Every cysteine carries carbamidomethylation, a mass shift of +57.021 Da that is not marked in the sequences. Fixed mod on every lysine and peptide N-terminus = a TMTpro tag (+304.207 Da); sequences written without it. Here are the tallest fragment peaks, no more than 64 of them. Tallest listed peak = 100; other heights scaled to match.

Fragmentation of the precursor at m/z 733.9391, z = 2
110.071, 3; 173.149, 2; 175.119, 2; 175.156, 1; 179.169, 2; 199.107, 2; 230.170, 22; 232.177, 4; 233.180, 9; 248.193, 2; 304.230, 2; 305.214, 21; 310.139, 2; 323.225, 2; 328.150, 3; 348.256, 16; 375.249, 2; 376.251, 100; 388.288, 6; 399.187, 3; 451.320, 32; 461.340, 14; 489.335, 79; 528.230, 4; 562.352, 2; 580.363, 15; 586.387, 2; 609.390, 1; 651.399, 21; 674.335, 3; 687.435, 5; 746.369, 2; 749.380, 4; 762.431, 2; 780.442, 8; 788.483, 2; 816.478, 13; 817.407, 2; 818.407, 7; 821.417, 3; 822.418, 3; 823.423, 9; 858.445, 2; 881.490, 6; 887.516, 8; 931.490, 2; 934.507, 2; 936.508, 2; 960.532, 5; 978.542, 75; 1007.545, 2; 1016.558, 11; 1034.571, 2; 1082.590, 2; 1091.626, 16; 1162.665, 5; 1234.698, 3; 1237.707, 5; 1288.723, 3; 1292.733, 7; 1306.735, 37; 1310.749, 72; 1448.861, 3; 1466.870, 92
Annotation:
m/z 199.11: int(PT)
m/z 305.21: intact tag
m/z 310.14: int(PTE-H2O)
m/z 328.15: int(PTE)
m/z 348.26: a1
m/z 376.25: b1
m/z 399.19: int(PTEA)
m/z 451.32: y1
m/z 461.34: a2
m/z 489.34: b2
m/z 528.23: int(PTEAQ(+0.98))
m/z 562.35: y2-H2O
m/z 580.36: y2
m/z 586.39: b3
m/z 651.40: y3
m/z 687.44: b4
m/z 762.43: y4-H2O
m/z 780.44: y4
m/z 788.48: a5
m/z 816.48: b5
m/z 881.49: y5
m/z 887.52: b6
m/z 960.53: y6-H2O
m/z 978.54: y6
m/z 1016.56: b7
m/z 1091.63: y7
m/z 1466.87: parent
Shortlist:
1. ALPTEAQ(+0.98)K - 99%
Modified residues: deamidation on Q7
Chemical formula: C53[13C]14H113N11[15N]4O20
Calculated mass: 1465.8637 Da
Bond coverage: 7 of 7
Species: Python bivittatus
Measured neutral mass: 1465.864 Da
Order taken from the database: none

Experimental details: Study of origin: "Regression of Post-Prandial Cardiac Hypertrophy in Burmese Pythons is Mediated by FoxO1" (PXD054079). Material from Python bivittatus was analysed. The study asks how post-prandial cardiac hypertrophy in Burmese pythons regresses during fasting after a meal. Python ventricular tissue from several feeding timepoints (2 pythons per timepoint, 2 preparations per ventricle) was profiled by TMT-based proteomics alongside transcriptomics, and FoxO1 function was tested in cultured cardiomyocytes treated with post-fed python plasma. The peptides result from digestion with trypsin. Which instrument? Q Exactive HF-X. The peak lists were processed by MaxQuant, which moves fragments of known charge to their 1+ m/z.